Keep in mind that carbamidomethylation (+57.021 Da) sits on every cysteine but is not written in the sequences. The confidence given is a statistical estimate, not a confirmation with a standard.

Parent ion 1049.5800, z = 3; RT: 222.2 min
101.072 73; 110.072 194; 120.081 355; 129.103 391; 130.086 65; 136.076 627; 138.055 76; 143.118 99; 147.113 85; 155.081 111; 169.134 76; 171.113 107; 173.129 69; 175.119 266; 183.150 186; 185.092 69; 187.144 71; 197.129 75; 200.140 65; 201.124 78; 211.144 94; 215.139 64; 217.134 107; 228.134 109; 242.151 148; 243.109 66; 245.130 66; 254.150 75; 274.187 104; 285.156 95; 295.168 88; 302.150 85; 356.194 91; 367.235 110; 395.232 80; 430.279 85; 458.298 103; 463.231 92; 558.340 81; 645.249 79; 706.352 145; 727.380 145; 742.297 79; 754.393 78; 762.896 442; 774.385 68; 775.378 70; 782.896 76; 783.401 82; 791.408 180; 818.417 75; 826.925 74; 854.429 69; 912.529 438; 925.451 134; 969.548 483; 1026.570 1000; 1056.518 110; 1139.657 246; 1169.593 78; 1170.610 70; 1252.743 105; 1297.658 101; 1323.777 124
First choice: QAVLKGMGSGQLQNLGAAVAILGGPGTVQGVVR
How sure: 0.90
Other contenders: -
PTMs: none
Monoisotopic mass: 3145.7394 Da
Error: -6.7 ppm
Bond coverage: 10 of 32
Organism: Homo sapiens
Residues whose order the peaks leave open: Q1-V19, P25-V28, G30-V31
Ion assignments: 101.072 (a1), 175.119 (y1), 228.134 (int. LGG), 242.151 (int. LGA), 274.187 (y2), 285.156 (int. NLG), 356.194 (b7-NH3++), 395.232 (b4-NH3), 430.279 (y4), 558.340 (y5), 783.401 (b16-NH3++), 912.529 (y9), 969.548 (y10), 1026.570 (y11), 1139.657 (y12), 1252.743 (y13), 1323.777 (y14)

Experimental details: Biological source: Homo sapiens. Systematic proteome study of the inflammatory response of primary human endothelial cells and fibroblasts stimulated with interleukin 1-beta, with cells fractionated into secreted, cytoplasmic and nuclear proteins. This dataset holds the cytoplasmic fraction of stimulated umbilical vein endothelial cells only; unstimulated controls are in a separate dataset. Sample conditions: strain: HUVEC (primary human umbilical vein endothelial cells); material: endothelial cells; treatment: interleukin 1-beta; extract: cytoplasmic fraction; method: Q Exactive, data-dependent acquisition, label-free. The proteins were cleaved with trypsin. Ion dissociation was performed by HCD.